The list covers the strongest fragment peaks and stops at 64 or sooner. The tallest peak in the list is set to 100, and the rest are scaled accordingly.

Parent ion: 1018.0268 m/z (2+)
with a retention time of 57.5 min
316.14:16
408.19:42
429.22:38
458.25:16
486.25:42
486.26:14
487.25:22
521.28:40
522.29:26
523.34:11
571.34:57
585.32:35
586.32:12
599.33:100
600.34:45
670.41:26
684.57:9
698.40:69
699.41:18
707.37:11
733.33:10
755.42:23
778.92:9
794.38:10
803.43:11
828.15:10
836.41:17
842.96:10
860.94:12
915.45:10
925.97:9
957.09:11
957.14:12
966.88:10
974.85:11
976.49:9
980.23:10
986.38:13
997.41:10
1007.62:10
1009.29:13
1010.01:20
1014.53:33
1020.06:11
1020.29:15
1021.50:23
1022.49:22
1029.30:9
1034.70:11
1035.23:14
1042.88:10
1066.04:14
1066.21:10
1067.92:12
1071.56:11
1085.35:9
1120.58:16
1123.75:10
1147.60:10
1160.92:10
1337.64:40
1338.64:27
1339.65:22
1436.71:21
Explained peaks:
y3	408.19
y4	521.28
y5	707.37
y6	836.41
y8	1021.50
y9	1120.58
y11	1337.64
y12	1436.71
y16 2+	925.97
b3	316.14
b4	429.22
b5	486.25
b6	599.33
b7	698.40
b8	755.42
b9	915.45
b10	1014.53
b11	1071.56
a5	458.25
a6	571.34
a7	670.41
precursor-H2O 2+	1009.29
b6 13C	600.34
b7 13C	699.41
y11 13C	1338.64
Top candidate: LAMLGIVGC(cam)VGQEWLFNK, very strong
Modified residues: carbamidomethylation on C9 | Molecular formula: C93H147N23O24S2 | Precursor mass error: -2.0 ppm | Bonds covered: 14 of 17 | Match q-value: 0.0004 | Measured neutral mass: 2034.039 Da | Order not shown by the fragments: L1-A2, F16-K18

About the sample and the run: The sample was sourced from Euglena gracilis. Recorded for this sample: strain: NIES-48; material: cells; treatment: aerobic; medium: nitrogen-free modified Cramer-Myers medium pH 3.5; extract: K-epsilon-GG ubiquitin remnant peptide enrichment; method: timsTOF HT, 60 min gradient, DDA. Digested with trypsin. Expect fragment mass errors of up to 0.5 m/z.